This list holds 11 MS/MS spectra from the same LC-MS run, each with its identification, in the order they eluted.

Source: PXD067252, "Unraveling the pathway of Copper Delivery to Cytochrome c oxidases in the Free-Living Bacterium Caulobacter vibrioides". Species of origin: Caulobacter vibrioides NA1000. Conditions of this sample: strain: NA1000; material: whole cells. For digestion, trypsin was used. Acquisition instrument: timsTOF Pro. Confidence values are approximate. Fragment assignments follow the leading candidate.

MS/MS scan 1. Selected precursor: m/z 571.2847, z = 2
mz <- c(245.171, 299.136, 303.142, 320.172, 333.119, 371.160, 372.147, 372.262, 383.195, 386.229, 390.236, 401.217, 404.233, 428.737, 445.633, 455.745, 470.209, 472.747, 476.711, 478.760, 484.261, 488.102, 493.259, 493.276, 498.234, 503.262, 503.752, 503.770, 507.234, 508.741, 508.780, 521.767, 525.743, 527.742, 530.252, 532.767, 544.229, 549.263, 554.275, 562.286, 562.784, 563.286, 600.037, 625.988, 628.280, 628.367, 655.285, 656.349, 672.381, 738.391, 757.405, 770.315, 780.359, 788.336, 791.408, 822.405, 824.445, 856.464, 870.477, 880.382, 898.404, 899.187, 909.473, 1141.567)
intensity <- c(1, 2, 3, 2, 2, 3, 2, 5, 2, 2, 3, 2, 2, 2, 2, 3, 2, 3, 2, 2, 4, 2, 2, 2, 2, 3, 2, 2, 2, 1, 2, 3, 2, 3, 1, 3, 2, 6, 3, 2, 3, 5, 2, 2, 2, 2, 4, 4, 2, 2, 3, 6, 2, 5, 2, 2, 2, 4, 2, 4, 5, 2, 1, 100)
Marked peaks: y3 = 372.262 | y7 = 822.405 | b2 = 320.172 | b5 = 655.285 | b6 = 770.315 | b7 = 898.404 | b8 2+ = 498.234 | b2-NH3 = 303.142 | parent-H2O 2+ = 562.286 | parent = 1141.567
Best hit: YRDGYDKPK
Assignment confidence: 0.90
Not ruled out: -
Bond coverage: 5 of 8

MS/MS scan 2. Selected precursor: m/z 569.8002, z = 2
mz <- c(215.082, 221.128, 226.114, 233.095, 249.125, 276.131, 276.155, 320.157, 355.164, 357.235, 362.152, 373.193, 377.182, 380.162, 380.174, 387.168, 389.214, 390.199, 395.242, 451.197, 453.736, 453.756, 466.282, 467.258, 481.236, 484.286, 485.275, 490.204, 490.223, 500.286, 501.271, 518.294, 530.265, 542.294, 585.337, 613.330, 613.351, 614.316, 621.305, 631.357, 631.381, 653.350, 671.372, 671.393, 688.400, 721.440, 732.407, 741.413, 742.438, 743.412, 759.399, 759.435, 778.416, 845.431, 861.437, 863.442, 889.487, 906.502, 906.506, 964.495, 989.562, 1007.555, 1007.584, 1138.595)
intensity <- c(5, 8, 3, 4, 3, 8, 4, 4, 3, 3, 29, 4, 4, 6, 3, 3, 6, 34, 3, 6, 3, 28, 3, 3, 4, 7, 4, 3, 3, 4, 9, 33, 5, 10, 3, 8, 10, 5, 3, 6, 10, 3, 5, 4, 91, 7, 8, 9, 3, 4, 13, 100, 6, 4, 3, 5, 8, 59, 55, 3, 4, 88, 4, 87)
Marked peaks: y2 = 276.155 | y3 = 390.199 | y4 = 518.294 | y5 = 631.381 | y6 = 688.400 | y7 = 759.435 | y8 = 906.502 | y8 2+ = 453.756 | y9 = 1007.555 | b2 = 233.095 | b3 = 380.162 | b4 = 451.197 | b6 = 621.305 | b8 = 863.442 | y4-H2O = 500.286 | y4-NH3 = 501.271 | y6-NH3 = 671.372 | y7-H2O = 741.413 | y8-NH3 = 889.487 | b2-H2O = 215.082 | b3-H2O = 362.152 | b5-H2O = 490.204 | b8-H2O = 845.431 | parent = 1138.595 | int. TF-CO = 221.128 | int. TF = 249.125 | int. TFAG = 377.182
Best hit: MTFAGIKNEK
Assignment confidence: 0.99
Not ruled out: -
Bond coverage: 8 of 9

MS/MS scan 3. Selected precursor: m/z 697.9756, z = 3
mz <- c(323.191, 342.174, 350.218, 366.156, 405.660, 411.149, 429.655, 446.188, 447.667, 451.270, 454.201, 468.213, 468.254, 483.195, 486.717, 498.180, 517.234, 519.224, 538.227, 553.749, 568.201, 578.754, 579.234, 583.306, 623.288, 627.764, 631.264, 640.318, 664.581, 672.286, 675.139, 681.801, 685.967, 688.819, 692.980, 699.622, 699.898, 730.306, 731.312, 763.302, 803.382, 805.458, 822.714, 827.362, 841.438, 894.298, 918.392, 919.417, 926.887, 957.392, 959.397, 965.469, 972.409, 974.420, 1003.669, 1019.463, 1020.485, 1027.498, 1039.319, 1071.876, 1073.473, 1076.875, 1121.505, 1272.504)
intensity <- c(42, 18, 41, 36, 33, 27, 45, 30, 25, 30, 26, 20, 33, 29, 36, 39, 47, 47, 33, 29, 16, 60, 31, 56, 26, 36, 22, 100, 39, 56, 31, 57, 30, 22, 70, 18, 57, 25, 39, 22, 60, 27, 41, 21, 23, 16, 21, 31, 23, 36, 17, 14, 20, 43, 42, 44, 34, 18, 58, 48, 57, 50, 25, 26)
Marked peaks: y4 = 583.306 | y5 = 640.318 | y6 = 803.382 | y8 = 1019.463 | y11 2+ = 681.801 | b6 = 730.306 | b8 = 972.409 | b8 2+ = 486.717 | b9 = 1073.473 | b16 2+ = 959.397 | y5-NH3 = 623.288 | b10-H2O 2+ = 578.754 | b10-NH3 2+ = 579.234 | b11-NH3 = 1272.504 | int. QTTD = 446.188
Best hit: RDENNTNQTTDYGFNFR
Assignment confidence: 0.90
Not ruled out: -
Bond coverage: 7 of 16

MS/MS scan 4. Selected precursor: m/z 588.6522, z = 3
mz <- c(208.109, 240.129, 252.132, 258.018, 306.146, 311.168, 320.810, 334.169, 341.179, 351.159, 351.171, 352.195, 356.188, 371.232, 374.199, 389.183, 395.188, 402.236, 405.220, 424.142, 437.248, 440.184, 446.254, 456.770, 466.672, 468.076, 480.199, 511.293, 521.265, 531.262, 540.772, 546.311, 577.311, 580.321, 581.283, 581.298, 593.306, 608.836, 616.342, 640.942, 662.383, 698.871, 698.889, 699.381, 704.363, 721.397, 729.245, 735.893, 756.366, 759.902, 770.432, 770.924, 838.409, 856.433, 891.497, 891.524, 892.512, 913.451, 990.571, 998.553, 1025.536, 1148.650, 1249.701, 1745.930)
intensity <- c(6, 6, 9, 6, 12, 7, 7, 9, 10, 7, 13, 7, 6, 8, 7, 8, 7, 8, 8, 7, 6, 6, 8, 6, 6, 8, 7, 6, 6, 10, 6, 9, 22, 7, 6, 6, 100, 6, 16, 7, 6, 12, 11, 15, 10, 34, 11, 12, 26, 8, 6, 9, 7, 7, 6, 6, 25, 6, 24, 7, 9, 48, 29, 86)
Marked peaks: y5 = 593.306 | y6 = 721.397 | y8 = 891.497 | y8 2+ = 446.254 | y9 = 990.571 | y10 2+ = 546.311 | y11 = 1148.650 | y12 = 1249.701 | y13 2+ = 698.889 | y6-NH3 = 704.363 | y6-H2O 2+ = 352.195 | y8-H2O 2+ = 437.248 | y12-H2O 2+ = 616.342 | b2-H2O = 208.109 | b4-NH3 = 351.171 | b8-H2O = 756.366 | b9-NH3 = 856.433 | b10-NH3 = 913.451 | b11-H2O = 1025.536 | b12-H2O 2+ = 577.311 | int. FTG = 306.146
Best hit: QPAAFTGTVGIKPTYGR
Assignment confidence: 0.99
Not ruled out: -
Bond coverage: 8 of 16

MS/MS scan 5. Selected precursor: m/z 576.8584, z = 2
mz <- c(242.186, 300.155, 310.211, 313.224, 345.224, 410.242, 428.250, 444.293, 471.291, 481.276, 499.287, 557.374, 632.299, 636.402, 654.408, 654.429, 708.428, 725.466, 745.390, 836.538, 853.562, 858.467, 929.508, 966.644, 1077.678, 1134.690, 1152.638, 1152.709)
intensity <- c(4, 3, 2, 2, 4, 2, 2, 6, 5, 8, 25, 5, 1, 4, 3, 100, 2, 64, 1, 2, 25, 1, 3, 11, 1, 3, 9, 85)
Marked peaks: y3 = 345.224 | y4 = 444.293 | y5 = 557.374 | y6 = 654.429 | y7 = 725.466 | y8 = 853.562 | y9 = 966.644 | b3 = 300.155 | b4 = 428.250 | b5 = 499.287 | y8-NH3 = 836.538 | y10-H2O = 1077.678 | b4-H2O = 410.242 | b5-H2O = 481.276 | a5 = 471.291 | parent = 1152.709 | int. LK = 242.186 | int. PIV = 310.211 | int. LKA = 313.224
Best hit: GELKAPIVIGR
Assignment confidence: 0.99
Not ruled out: -
Bond coverage: 7 of 10

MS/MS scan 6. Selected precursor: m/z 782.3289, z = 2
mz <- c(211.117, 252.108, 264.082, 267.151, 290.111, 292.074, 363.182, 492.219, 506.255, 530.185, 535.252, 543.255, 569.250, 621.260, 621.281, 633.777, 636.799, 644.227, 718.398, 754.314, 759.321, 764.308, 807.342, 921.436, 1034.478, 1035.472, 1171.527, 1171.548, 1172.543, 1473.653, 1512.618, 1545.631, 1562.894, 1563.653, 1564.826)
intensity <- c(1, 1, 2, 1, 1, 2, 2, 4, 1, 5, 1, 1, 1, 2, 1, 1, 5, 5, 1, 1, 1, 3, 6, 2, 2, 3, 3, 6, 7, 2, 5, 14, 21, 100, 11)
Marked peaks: y3 = 363.182 | y4 = 492.219 | y5 = 621.260 | y6 = 807.342 | y8 = 1034.478 | y9 = 1171.527 | y10 2+ = 636.799 | b2 = 292.074 | b4 = 530.185 | b5 = 644.227 | a2 = 264.082 | parent = 1563.653
Best hit: C[+57.0215]MTHNLWEEMGR
Assignment confidence: 0.99
Not ruled out: -
Bond coverage: 8 of 11

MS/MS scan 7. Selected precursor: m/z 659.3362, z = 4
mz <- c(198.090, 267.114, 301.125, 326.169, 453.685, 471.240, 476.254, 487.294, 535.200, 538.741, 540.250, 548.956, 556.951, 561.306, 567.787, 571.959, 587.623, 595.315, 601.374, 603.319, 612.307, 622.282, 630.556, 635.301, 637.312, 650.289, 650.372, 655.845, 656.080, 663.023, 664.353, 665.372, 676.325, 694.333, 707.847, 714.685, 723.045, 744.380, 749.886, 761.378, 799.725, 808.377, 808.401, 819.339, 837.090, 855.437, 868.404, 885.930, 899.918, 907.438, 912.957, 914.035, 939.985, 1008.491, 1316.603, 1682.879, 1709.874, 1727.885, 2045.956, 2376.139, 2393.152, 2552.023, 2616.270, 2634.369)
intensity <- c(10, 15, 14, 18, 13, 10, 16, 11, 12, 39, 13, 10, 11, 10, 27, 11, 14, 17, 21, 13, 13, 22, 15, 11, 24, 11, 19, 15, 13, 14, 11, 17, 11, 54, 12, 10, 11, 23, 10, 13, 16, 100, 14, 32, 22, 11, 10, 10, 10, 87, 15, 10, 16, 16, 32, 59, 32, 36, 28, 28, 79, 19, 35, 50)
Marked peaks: y4 = 540.250 | y5 = 637.312 | y6 = 694.333 | y7 = 808.377 | y8 = 907.438 | y9 = 1008.491 | y15 2+ = 885.930 | y17 = 2045.956 | y20 = 2393.152 | b14 = 1727.885 | y20-NH3 = 2376.139 | b14-H2O = 1709.874 | b14-H2O 2+ = 855.437 | int. PEV = 326.169
Best hit: KIYALQFHPEVYHTVNGPAMYR
Assignment confidence: 0.90
Not ruled out: -
Bond coverage: 9 of 21

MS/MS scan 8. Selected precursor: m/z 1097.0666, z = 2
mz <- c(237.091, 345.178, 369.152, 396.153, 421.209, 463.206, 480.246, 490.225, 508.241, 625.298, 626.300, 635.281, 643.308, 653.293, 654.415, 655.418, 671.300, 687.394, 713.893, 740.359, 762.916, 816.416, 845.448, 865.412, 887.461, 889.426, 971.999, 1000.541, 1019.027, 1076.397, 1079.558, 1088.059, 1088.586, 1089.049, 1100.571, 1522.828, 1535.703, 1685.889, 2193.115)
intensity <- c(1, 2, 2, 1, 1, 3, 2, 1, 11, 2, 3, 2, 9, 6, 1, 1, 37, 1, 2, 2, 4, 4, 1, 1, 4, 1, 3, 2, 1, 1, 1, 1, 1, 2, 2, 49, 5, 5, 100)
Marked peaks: y8 = 816.416 | y9 = 887.461 | y10 = 1000.541 | y16 = 1522.828 | y17 = 1685.889 | b5 = 508.241 | b6 = 671.300 | b8 = 865.412 | b5-H2O = 490.225 | b6-H2O = 653.293 | a5 = 480.246 | a6 = 643.308 | parent-H2O 2+ = 1088.059 | parent = 2193.115 | int. SSGL = 345.178 | int. SGLY = 421.209
Best hit: YSSGLYPPGAVTLAEGEAAALR
Assignment confidence: 0.90
Not ruled out: -
Bond coverage: 6 of 21

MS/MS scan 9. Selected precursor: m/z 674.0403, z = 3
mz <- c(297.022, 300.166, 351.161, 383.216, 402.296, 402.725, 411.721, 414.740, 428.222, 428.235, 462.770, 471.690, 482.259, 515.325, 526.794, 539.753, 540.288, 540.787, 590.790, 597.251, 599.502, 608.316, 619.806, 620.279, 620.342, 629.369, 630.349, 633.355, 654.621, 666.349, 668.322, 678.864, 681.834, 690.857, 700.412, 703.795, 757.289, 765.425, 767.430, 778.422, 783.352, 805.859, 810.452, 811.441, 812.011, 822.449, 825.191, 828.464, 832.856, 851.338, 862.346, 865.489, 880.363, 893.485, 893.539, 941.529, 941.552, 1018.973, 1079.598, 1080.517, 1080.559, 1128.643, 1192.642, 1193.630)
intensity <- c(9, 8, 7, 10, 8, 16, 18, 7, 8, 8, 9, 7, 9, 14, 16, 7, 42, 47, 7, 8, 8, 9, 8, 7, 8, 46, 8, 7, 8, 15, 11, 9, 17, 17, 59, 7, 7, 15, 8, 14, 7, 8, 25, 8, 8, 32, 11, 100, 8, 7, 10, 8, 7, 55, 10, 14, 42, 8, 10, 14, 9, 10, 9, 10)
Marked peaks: y4 = 515.325 | y5 = 629.369 | y6 = 700.412 | y7 = 828.464 | y7 2+ = 414.740 | y8 = 941.552 | b6 = 666.349 | b7 = 765.425 | b7 2+ = 383.216 | b8 = 822.449 | b8 2+ = 411.721 | b9 = 893.485 | b10 2+ = 540.288 | b11 = 1192.642 | y7-NH3 = 811.441 | y8-NH3 2+ = 462.770 | b8-H2O 2+ = 402.725 | a9 = 865.489 | b10 2+ M+1 = 540.787
Best hit: RPSVPEVGAWLQANNLLR
Assignment confidence: 0.99
Not ruled out: -
Bond coverage: 9 of 17

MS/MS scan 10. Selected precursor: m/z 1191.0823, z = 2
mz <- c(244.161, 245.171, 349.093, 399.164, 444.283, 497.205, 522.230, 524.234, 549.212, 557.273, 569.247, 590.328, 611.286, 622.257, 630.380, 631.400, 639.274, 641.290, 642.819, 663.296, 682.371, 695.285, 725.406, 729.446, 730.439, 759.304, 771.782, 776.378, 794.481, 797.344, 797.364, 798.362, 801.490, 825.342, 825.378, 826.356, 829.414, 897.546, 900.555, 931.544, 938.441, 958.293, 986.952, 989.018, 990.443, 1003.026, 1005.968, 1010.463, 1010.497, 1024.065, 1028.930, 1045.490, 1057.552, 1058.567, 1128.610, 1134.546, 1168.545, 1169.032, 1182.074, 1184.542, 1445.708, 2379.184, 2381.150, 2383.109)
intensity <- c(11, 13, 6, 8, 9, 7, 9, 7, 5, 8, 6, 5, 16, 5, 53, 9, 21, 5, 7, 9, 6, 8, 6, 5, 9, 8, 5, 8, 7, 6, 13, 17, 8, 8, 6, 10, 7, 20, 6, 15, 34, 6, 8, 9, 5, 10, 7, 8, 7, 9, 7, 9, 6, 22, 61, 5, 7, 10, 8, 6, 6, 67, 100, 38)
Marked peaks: y4 = 444.283 | y6 = 630.380 | y7 = 729.446 | y9 = 897.546 | y10 = 1057.552 | y11 = 1128.610 | b4 = 497.205 | b6 = 639.274 | b7 = 825.342 | b8 = 938.441 | a7 = 797.364 | parent-H2O 2+ = 1182.074 | parent = 2381.150
Best hit: FAYDAAWLADEAC[+57.0215]PAVSVSLPK
Assignment confidence: 0.90
Not ruled out: -
Bond coverage: 10 of 21

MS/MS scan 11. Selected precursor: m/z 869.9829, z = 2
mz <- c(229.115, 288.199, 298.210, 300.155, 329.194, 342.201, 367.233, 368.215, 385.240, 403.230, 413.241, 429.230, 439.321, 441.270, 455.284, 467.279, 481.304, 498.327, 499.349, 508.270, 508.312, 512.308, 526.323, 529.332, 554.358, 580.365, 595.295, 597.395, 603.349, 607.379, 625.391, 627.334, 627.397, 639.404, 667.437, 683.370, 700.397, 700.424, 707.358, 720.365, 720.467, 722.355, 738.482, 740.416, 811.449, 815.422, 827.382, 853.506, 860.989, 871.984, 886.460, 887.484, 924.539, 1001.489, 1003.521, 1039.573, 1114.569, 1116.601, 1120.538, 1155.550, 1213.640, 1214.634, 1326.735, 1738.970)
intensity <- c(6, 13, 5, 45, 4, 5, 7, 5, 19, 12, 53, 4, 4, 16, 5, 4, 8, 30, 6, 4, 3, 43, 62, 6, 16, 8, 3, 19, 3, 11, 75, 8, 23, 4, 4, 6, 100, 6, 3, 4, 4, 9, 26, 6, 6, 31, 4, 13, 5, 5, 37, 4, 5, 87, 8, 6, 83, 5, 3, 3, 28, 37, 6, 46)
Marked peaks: y2 = 288.199 | y3 = 403.230 | y5 = 603.349 | y6 = 700.397 | y7 = 815.422 | y8 = 886.460 | y9 = 1001.489 | y10 = 1114.569 | y11 = 1213.640 | y12 = 1326.735 | b3 = 300.155 | b4 = 413.241 | b5 = 526.323 | b6 = 625.391 | b7 = 738.482 | b8 = 853.506 | b9 = 924.539 | b10 = 1039.573 | y6-NH3 = 683.370 | b5-H2O = 508.312 | b6-H2O = 607.379 | b7-H2O = 720.467 | a5 = 498.327 | a6 = 597.395 | parent-H2O 2+ = 860.989 | int. DLL = 342.201 | int. DLLV = 441.270 | y11 M+1 = 1214.634
Best hit: LADLLVLDADPTVDIR
Assignment confidence: 0.99
Not ruled out: -
Bond coverage: 11 of 15